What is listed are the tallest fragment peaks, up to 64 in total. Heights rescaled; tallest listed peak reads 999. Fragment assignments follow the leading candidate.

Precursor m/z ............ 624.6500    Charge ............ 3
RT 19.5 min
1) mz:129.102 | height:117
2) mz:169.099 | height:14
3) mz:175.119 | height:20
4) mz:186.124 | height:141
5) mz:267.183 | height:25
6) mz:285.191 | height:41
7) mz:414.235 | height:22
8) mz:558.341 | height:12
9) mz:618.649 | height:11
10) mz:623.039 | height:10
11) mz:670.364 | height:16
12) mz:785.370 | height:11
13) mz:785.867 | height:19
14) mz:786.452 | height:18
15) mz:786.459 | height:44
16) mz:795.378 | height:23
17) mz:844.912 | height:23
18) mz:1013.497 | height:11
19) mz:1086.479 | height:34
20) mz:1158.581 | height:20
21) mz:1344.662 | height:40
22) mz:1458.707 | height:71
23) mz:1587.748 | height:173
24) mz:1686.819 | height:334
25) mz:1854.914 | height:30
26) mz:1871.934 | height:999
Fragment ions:
175.119 → y1 +R
558.341 → y4 +NRL
786.459 → y6 +VE
1158.581 → y9 +QED
1344.662 → y10 +W
1458.707 → y11 +N
1587.748 → y12 +E
1686.819 → y13 +V
186.124 → b2 +GK
285.191 → b3 +V
414.235 → b4 +E
1086.479 → b9
670.364 → y5-NH3
1013.497 → y8-NH3
785.370 → y12-H2O++
785.867 → y12-NH3++
169.099 → b2-NH3
267.183 → b3-H2O
618.649 → p-H2O+++
1871.934 → p
Candidates:
1) GKVENWQEDVENRLR 0.99
Monoisotopic mass: 1870.9286 Da; Intensity explained: 90%; Backbone bonds with an ion: 8 of 14; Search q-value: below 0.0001

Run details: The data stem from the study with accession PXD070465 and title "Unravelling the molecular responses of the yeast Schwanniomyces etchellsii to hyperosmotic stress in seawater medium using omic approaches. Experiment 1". Cleavage enzyme: trypsin. Source instrument: TripleTOF 6600+.